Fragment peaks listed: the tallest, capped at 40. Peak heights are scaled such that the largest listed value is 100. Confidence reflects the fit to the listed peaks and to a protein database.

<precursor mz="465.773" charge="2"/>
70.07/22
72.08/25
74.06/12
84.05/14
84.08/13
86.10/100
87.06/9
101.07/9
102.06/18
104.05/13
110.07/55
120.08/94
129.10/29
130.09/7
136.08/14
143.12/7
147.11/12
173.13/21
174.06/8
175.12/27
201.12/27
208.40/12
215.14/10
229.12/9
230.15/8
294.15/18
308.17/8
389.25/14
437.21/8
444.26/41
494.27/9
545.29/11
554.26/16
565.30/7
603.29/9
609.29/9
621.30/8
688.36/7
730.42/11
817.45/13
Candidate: ISNNITLR
Match probability: 98%
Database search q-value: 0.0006 | Protein match: Integrator complex subunit 4 (Ints4, Q8CIM8) | Organism: Mus musculus | Order taken from the database: N3-I5, T6-L7
Ion assignments:
175.12 y1
389.25 y3
730.42 y6
817.45 y7
201.12 b2
173.13 a2
74.06 Imm-T
86.10 Imm-L/I
87.06 Imm-N

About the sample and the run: The biological source of the sample is Mus musculus. Conditions of this sample: strain: TSGFP trophoblast stem cell line; material: trophoblast stem cells; genotype: Tbl1x-3xFlag overexpression; treatment: PD0325901; dose: 3 µM; extract: anti-FLAG co-immunoprecipitation of nuclear extract, on-bead digest; method: Q Exactive HF. Protease: trypsin. Fragmented using HCD.